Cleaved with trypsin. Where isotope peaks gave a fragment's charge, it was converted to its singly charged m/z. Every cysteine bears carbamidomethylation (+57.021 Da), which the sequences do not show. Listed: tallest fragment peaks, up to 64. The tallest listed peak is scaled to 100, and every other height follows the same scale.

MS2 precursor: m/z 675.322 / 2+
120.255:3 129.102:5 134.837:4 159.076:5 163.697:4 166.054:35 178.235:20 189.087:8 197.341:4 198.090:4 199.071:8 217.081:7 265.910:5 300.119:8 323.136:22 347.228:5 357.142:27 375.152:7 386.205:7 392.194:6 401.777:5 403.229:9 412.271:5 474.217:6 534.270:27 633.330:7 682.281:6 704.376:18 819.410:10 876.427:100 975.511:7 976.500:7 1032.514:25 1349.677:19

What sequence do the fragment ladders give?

With m/z 675.322 and charge 2+, the precursor has a neutral mass of 1348.629 Da.

y ions, from the C-terminus, starting at water plus a proton (19.018):
y? 403.229: +384.211 = an unread stretch
y? 534.270: +131.041 = M
y? 633.330: +99.060 = V
y? 704.376: +71.046 = A
y? 819.410: +115.034 = perhaps D
y? 876.427: +57.017 = G
y? 975.511: +99.084 = V
y? 1032.514: +57.003 = G
What remains between the final y ion and the whole peptide (MH+)? 317.12 = maybe M + W; order not shown

b ladder (N-terminus first), start = proton (1.007):
b2 217.081: +216.074 = maybe D + T, or E + S; order not shown
b4 375.152: +158.071 = maybe A + S, or G + T; order not shown
b5 474.217: +99.065 = V

b 217.081 plus y 1032.514 differs from the neutral mass plus two protons by 101.05 = T

These steps get as far as (216.074 Da)TGVG(115.034 Da)AVM(384.211 Da), leaving the gaps open.

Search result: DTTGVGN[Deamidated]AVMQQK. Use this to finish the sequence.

Gap 216.074 -> DT (216.075)
Gap 115.034 -> N[Deamidated] (115.027)
Gap 384.211 -> QQK (384.212)
The peptide's calculated mass is 1348.629 Da.

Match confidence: firm, 99%
Peaks accounted for:
  403.23 y3 +QQK
  534.27 y4 +M
  633.33 y5 +V
  704.38 y6 +A
  819.41 y7 +N[Deamidated]
  876.43 y8 +G
  975.51 y9 +V
  1032.51 y10 +G
  217.08 b2 +DT
  375.15 b4 +TG
  474.22 b5 +V
  129.10 y1-18
  386.21 y3-17
  199.07 b2-18
  300.12 b3-18
  357.14 b4-18
  189.09 a2
  159.08 int. TG